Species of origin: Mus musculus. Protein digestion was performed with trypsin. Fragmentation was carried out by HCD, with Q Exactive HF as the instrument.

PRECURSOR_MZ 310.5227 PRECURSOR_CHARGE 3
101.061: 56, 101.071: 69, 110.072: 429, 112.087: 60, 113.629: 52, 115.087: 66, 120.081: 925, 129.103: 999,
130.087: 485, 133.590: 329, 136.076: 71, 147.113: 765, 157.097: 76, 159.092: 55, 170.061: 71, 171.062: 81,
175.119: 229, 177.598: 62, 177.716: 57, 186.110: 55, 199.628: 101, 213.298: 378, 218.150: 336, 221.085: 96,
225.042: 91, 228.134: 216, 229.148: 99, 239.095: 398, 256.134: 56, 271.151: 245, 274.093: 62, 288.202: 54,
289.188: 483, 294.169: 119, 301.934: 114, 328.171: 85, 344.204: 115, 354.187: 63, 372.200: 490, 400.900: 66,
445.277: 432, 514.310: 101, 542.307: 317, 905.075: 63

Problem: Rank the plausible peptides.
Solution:
  NRTIGVAAK [very strong]

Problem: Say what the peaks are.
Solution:
R-NH3 immonium 112.087
y1-H2O 129.103
y1-NH3 130.087
y1 147.113
b3-H2O++ 177.598
y2 218.150
internal-GVA 228.134
b2 271.151
y3 289.188
a3 344.204
b3-H2O 354.187
b3 372.200
y5 445.277
a5 514.310
b5 542.307

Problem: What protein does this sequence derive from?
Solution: Heat shock protein 105 kDa (Hsph1, Q61699), residues 45 to 53.